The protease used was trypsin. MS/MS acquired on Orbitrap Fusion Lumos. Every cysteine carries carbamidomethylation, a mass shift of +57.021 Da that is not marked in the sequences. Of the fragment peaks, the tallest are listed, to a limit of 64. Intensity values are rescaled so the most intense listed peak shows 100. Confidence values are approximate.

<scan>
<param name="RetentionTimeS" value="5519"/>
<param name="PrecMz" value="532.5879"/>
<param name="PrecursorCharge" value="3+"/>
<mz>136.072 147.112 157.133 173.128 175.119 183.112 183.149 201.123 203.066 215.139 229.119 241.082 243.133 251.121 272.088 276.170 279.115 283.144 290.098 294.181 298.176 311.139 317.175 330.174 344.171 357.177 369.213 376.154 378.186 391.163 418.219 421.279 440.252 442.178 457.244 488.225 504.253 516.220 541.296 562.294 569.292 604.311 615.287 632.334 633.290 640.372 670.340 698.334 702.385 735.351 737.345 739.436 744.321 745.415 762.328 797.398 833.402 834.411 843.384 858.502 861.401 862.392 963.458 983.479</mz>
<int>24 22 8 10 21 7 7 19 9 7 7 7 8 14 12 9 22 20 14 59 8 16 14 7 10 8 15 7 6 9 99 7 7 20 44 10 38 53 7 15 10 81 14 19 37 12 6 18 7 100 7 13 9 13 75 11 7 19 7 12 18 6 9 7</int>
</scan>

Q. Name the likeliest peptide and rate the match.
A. KM(ox)DLEEVMFYFK, probability 0.99

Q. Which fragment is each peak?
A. 147.112 y1, 201.123 internal DL-28, 215.139 internal LE-28, 229.119 internal DL, 243.133 internal LE, 251.121 internal MF-28, 276.170 y2-18, 279.115 internal MF, 283.144 internal FY-28, 294.181 y2, 311.139 internal FY, 376.154 internal M(ox)DL, 378.186 internal VMF, 391.163 b3, 440.252 b4-64, 442.178 internal MFY, 457.244 y3, 504.253 b4, 569.292 b5-64, 604.311 y4, 615.287 b5-18, 633.290 b5, 698.334 b6-64, 735.351 y5, 744.321 b6-18, 762.328 b6, 797.398 b7-64, 833.402 a7, 834.411 y6, 843.384 b7-18, 861.401 b7, 963.458 y7

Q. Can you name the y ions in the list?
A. y1, y2, y3, y4, y5, y6 and y7.

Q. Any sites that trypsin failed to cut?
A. 1; cleavage was missed after K1.

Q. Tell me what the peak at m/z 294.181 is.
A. m/z 294.181: y2, the last 2 residues (FK), charge 1+.